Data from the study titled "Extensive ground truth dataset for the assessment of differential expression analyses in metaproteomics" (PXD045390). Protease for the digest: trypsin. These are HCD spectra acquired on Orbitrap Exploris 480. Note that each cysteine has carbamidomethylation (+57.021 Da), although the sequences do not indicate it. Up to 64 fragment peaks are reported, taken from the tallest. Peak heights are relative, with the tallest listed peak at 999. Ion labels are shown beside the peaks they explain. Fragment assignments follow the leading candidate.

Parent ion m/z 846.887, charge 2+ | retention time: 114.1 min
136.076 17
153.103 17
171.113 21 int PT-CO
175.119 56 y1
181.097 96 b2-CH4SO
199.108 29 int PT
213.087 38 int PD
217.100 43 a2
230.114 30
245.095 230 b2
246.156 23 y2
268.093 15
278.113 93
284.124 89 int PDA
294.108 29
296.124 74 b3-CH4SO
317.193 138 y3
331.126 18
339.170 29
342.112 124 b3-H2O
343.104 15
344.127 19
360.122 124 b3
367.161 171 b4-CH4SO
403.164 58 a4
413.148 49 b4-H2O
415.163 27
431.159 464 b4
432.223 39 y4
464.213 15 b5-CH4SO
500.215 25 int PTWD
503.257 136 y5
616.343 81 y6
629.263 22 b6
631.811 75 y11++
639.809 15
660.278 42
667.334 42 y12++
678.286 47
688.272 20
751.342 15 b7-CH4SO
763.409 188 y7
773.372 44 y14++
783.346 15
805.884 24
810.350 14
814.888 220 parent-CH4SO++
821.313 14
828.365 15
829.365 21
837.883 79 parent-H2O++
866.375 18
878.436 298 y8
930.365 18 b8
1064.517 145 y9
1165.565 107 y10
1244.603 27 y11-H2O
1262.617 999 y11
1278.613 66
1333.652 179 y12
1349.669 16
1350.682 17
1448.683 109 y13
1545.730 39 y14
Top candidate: M(+15.99)PDAPTWDFIADAAR (very strong)
Mods: oxidation on M1
Bond coverage: 14 of 14
Measured neutral mass: 1691.759 Da
Residues whose order the peaks leave open: none